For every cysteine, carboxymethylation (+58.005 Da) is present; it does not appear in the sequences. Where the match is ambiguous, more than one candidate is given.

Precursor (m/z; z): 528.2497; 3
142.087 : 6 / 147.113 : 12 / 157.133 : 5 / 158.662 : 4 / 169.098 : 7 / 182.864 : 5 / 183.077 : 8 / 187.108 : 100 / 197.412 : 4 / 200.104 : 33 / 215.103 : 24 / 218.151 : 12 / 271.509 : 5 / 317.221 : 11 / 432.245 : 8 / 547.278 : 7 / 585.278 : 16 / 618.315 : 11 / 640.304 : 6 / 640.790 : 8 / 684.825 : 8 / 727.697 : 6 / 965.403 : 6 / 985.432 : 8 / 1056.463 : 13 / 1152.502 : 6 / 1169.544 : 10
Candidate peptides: {"DVAQIADDHAN[+0.9840]DVAK": 0.98}
Mods: deamidation on N11
Precursor error: +0.1 ppm
Explained intensity: 84%
Backbone bonds with an ion: 10 of 14
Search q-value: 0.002
Protein match: Uncharacterized protein (MEDL_63526, A0A8S3VAJ8)
Location: 88-102
Species: Mytilus edulis
Annotation: 147.113 = y1+ | 187.108 = a2+ | 200.104 = int AQ | 215.103 = b2+ | 218.151 = y2+ | 317.221 = y3+ | 432.245 = y4+ | 547.278 = y5+ | 585.278 = y11++ | 618.315 = y6+ | 640.304 = y12-H2O++ | 640.790 = y12-NH3++ | 684.825 = y13++ | 985.432 = y9+ | 1056.463 = y10+ | 1152.502 = y11-NH3+ | 1169.544 = y11+

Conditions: Source organism: Mytilus edulis. Digestion: trypsin. These spectra were measured on Orbitrap Fusion.